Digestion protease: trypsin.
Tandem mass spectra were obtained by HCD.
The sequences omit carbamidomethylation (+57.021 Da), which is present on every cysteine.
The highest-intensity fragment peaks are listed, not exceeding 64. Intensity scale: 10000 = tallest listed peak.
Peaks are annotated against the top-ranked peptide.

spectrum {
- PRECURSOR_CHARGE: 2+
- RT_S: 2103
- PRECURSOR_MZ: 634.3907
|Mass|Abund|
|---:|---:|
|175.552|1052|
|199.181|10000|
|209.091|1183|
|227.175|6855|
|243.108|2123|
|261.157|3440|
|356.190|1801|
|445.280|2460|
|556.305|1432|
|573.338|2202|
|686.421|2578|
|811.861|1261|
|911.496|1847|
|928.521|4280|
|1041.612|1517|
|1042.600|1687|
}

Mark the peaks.
199.181: a2, 227.175: b2, 243.108: internal-NQ, 261.157: y2, 445.280: y4, 556.305: y5-17, 573.338: y5, 686.421: y6, 911.496: y8-17, 928.521: y8, 1041.612: y9

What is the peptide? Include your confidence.
* LLINQIQALNK, probability 0.99